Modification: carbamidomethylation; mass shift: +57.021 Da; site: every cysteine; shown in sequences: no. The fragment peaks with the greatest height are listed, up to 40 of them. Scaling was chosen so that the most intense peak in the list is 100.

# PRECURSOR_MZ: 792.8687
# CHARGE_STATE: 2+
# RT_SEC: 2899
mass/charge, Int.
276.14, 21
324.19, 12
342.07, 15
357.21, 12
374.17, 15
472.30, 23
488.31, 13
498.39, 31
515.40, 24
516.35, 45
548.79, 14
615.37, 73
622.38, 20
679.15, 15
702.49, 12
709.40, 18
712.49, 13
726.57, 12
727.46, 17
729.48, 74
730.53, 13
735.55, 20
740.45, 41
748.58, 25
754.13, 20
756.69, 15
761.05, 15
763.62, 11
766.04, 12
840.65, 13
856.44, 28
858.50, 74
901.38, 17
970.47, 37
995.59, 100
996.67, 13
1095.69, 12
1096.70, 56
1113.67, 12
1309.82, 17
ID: [Formyl]-SPEFTHENPLETR (prob. 0.80); or S[Formyl]PEFTHENPLETR (prob. 0.10)
Positional isomers that this scan does not fully resolve.
Observed mass: 1583.723 Da
Annotated peaks (best match): 276.14 [y2] | 324.19 [b3-H2O] | 342.07 [b3] | 498.39 [y8^2] | 548.79 [y9^2] | 615.37 [y5] | 622.38 [y10^2] | 709.40 [b6-H2O] | 712.49 [y6-NH3] | 726.57 [y12-H2O^2] | 727.46 [b6] | 729.48 [y6] | 730.53 [y6 M+1] | 735.55 [y12^2] | 856.44 [b7] | 858.50 [y7] | 970.47 [b8] | 995.59 [y8] | 996.67 [y8 M+1] | 1096.70 [y9] | 1309.82 [b11]

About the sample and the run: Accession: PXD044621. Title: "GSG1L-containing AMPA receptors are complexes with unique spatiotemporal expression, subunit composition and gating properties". Derived from Rattus norvegicus. The study characterises AMPA receptor complexes containing the auxiliary subunit GSG1L in rat brain. GSG1L-containing complexes were affinity purified from solubilized brain membranes of wild-type rats with three anti-GSG1L antibodies, with GSG1L knockout brain as negative control, and co-purified proteins were quantified by LC-MS/MS. Sample conditions: material: brain membranes; extract: affinity purified protein complexes, in-gel tryptic digest. Digestion protease: trypsin. Spectra were acquired on LTQ Orbitrap Elite. The fragment scans are low resolution (about ±0.5 m/z).